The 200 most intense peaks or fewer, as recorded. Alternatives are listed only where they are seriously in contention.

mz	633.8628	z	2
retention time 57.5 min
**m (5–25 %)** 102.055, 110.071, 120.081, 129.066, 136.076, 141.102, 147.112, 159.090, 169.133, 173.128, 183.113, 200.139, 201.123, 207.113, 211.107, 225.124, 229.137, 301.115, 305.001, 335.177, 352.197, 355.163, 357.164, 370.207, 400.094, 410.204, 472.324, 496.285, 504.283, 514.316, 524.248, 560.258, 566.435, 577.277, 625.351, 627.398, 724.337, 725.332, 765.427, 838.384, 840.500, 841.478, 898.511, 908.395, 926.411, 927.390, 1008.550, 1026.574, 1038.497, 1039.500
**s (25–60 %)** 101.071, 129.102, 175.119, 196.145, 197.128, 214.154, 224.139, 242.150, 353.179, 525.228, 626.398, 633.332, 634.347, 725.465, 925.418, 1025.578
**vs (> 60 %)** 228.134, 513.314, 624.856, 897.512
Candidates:
* QLQGDVLPIQR (very strong)
Monoisotopic mass: 1265.7092 Da
Precursor mass error: +1.5 ppm
Intensity explained: 50%
Backbone bonds with an ion: 7 of 10
Assignments: 175.119 y1; 513.314 y4; 626.398 y5; 725.465 y6; 840.500 y7; 897.512 y8; 1025.578 y9; 242.150 b2; 370.207 b3; 496.285 y4-NH3; 1008.550 y9-NH3; 504.283 y9-H2O++; 224.139 b2-H2O; 225.124 b2-NH3; 352.197 b3-H2O; 353.179 b3-NH3; 410.204 b4-NH3; 524.248 b5-H2O; 525.228 b5-NH3; 101.071 a1; 214.154 a2; 624.856 prec-H2O++; 301.115 int QGD; 514.316 y4 iso1; 627.398 y5 iso1; 898.511 y8 iso1; 1026.574 y9 iso1

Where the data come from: Digest: trypsin. Setup: Q Exactive HF-X, HCD.